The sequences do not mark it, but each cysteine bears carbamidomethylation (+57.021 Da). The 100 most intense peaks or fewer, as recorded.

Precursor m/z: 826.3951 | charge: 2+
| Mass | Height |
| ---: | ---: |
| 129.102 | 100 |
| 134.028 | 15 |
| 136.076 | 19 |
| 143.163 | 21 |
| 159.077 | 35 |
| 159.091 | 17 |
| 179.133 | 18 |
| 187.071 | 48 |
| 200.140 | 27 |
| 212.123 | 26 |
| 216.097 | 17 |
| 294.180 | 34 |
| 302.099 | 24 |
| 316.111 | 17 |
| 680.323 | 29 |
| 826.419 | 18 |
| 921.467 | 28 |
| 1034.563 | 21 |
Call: DADTNTLQLDAEAKF 0.90
Mods: none | Chemical formula: C70H110N18O28 | Calculated mass: 1650.7737 Da | Mass error: +1.2 ppm | Intensity explained: 51% | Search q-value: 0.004 | Observed mass: 1650.776 Da
Explained peaks:
a(2)+ 159.08
b(2)+ 187.07
internal AK 200.14
internal TN 216.10
y(2)+ 294.18
b(3)+ 302.10
y(6)+ 680.32
y(8)+ 921.47
y(9)+ 1034.56

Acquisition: The digesting enzyme was trypsin.